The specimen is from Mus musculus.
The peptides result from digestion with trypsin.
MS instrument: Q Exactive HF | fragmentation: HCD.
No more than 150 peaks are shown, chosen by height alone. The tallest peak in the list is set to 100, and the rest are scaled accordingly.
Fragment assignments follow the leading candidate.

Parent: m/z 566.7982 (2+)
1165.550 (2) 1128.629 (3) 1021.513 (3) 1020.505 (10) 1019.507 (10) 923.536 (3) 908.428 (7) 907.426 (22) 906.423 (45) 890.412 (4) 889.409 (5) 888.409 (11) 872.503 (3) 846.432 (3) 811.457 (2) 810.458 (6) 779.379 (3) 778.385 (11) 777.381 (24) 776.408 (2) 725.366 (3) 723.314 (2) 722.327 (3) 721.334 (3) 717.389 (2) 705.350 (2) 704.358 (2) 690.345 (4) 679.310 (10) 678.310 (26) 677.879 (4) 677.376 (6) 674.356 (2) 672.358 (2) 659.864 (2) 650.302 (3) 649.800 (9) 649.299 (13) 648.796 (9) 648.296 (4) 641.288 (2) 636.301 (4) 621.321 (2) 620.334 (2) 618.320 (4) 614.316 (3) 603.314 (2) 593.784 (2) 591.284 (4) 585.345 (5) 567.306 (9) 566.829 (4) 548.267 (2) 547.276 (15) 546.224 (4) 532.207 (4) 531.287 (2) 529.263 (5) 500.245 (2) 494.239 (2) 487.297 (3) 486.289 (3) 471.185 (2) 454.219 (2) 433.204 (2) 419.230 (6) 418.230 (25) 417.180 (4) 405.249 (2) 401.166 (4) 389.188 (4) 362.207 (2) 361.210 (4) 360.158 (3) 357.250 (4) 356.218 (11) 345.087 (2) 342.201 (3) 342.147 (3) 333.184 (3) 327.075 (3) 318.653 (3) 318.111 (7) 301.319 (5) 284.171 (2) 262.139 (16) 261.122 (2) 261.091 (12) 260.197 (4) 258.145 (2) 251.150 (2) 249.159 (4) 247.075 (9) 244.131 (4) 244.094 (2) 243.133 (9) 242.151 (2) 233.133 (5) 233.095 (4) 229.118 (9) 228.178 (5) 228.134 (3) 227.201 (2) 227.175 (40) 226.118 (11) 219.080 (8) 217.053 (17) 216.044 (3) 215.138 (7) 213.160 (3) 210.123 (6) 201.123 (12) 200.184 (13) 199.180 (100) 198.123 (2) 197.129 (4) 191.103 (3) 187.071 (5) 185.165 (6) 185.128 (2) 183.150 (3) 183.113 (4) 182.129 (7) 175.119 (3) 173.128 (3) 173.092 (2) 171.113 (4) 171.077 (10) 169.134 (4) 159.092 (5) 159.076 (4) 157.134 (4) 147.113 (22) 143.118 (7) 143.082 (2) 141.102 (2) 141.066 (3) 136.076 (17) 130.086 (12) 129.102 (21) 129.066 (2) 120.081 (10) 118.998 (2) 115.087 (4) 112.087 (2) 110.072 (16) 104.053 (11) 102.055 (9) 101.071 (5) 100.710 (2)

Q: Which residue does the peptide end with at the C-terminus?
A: Lysine, written K.

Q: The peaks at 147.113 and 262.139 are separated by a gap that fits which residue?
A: The two peaks differ by 115.026; this matches aspartate (D), residue mass 115.027.

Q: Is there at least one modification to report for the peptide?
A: Negative.

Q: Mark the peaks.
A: 102.055 [imm(E)] | 104.053 [imm(M)] | 129.102 [y1-H2O] | 130.086 [y1-NH3] | 147.113 [y1] | 159.076 [internal EG-CO] | 187.071 [internal EG] | 199.180 [a2] | 200.184 [a2 M+1] | 201.123 [internal EV-CO] | 215.138 [internal LE-CO] | 227.175 [b2] | 228.178 [b2 M+1] | 229.118 [internal EV] | 233.095 [internal ME-CO] | 243.133 [internal LE] | 244.131 [y2-H2O] | 261.091 [internal ME] | 262.139 [y2] | 318.111 [internal MEG] | 342.147 [internal EVM-H2O] | 342.201 [internal LEV] | 356.218 [b3] | 360.158 [internal EVM] | 361.210 [y3] | 401.166 [internal EGVD] | 417.180 [internal VMEG] | 418.230 [y4] | 419.230 [y4 M+1] | 529.263 [y5-H2O] | 547.276 [y5] | 678.310 [y6] | 679.310 [y6 M+1] | 777.381 [y7] | 778.385 [y7 M+1] | 888.409 [y8-H2O] | 889.409 [y8-H2O M+1] | 890.412 [y8-H2O M+2] | 906.423 [y8] | 907.426 [y8 M+1] | 908.428 [y8 M+2] | 1019.507 [y9] | 1020.505 [y9 M+1] | 1021.513 [y9 M+2]

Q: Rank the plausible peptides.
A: {"LLEVMEGVDK": "very strong, 99%"}

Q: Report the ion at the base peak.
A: m/z 199.180 is a2: the first 2 residues (LL), charge 1+, minus CO.

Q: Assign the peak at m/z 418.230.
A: At m/z 418.230: y4, corresponding to the last 4 residues (GVDK), charge 1+.